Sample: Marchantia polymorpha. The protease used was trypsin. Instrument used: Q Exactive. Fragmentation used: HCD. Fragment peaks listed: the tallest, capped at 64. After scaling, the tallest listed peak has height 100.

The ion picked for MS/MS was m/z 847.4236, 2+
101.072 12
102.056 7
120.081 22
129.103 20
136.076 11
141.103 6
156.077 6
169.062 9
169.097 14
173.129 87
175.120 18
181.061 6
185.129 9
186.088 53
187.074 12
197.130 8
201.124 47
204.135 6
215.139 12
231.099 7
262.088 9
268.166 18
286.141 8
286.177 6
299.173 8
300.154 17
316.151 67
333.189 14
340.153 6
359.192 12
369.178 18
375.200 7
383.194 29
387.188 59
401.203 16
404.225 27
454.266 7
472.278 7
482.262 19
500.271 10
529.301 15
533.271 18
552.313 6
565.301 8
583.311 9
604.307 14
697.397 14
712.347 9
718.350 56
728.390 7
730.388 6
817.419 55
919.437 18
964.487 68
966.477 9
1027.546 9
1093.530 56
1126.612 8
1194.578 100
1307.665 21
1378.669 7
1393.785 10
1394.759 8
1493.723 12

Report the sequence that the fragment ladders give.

For precursor m/z 847.4236 and charge 2+: neutral mass 1692.833 Da.

y fragments, read from the C-terminus, starting with one water and one proton (19.018):
y1 175.120: +156.102 = R
y3 333.189: +158.069 = a gap that fits A + S, or G + T (order open)
y4 404.225: +71.036 = A
y5 533.271: +129.046 = E
y6 604.307: +71.036 = A
y7 718.350: +114.043 = N
y8 817.419: +99.069 = V
y9 964.487: +147.068 = F
y10 1093.530: +129.043 = E
y11 1194.578: +101.048 = T
y12 1307.665: +113.087 = L/I
y14 1493.723: +186.058 = a gap that fits A + D, or E + G (order open)
Spacing between the final y ion and MH+: 200.12 = a gap that fits L/I + S, or T + V (order open)

The b series is read from the N-terminus and starts from a proton (1.007):
b2 201.124: +200.117 = a gap that fits L/I + S, or T + V (order open)
b3 316.151: +115.027 = D
b4 387.188: +71.037 = A
b5 500.271: +113.083 = L/I

Reading, N- to C-terminus: {200.117}DALTEFVNAEA{158.069}R (unresolved stretches are given as masses). L is written for L/I.

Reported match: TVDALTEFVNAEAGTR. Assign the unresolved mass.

200.117 = TV (calculated 200.116)
158.069 = GT (calculated 158.069)
Its calculated mass is 1692.832 Da, and the precursor gives 1692.833.

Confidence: confident
Marked peaks: 1194.578: y11 | 173.129: a2 | 964.487: y9 | 316.151: b3 | 387.188: b4 | 1093.530: y10 | 718.350: y7 | 817.419: y8 | 186.088: NA internal | 201.124: b2 | 404.225: y4 | 120.081: immonium F | 1307.665: y12 | 482.262: b5-H2O | 268.166: ALT-H2O internal | 533.271: y5 | 369.178: b4-H2O | 175.120: y1 | 300.154: DAL internal | 401.203: DALT internal | 333.189: y3 | 604.307: y6 | 1493.723: y14 | 359.192: a4 | 215.139: LT internal | 187.074: DA internal | 500.271: b5 | 185.129: AL internal | 583.311: b6-H2O | 712.347: b7-H2O | 197.130: LT-H2O internal | 286.141: VDA internal | 472.278: a5 | 102.056: immonium E | 231.099: TE internal | 286.177: ALT internal